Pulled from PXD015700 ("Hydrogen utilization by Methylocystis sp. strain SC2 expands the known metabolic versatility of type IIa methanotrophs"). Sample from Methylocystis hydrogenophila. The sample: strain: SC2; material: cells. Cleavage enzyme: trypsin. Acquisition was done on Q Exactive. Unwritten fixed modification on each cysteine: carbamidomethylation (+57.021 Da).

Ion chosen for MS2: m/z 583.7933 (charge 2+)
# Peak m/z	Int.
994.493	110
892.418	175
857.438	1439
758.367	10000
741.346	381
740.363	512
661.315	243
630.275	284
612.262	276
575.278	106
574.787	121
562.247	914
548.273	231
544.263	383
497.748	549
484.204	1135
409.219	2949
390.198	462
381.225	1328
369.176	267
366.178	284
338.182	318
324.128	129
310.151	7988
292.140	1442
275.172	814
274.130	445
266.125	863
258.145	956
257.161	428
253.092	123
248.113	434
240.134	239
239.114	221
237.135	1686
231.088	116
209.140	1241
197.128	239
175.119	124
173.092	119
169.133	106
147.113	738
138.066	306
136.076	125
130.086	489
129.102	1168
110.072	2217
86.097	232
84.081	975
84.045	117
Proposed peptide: ATHVPVGDDQK
Chance of being right: 0.99
Modified residues: none
Error: -0.6 ppm
Share of listed intensity explained: 91%
Backbone bonds with an ion: 9 of 10
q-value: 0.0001
Neutral mass: 1165.572 Da
Order taken from the database: G7-D8
Fragment matches: Imm-Q-17 84.045; Imm-K-17 84.081; Imm-H 110.072; y1-18 129.102; y1-17 130.086; y1 147.113; int VP-28 169.133; b2 173.092; int VP 197.128; int HV-28 209.140; int HV 237.135; int TH 239.114; y2-18 257.161; y2-17 258.145; y2 275.172; b3-18 292.140; b3 310.151; int THV 338.182; int PVGD 369.176; a4 381.225; y3 390.198; b4 409.219; int PVGDD 484.204; y9(2+) 497.748; y10(2+) 548.273; y5 562.247; precursor-18(2+) 574.787; precursor-17(2+) 575.278; int PVGDDQ 612.262; y6 661.315; y7-18 740.363; y7-17 741.346; y7 758.367; y8 857.438; b9 892.418; y9 994.493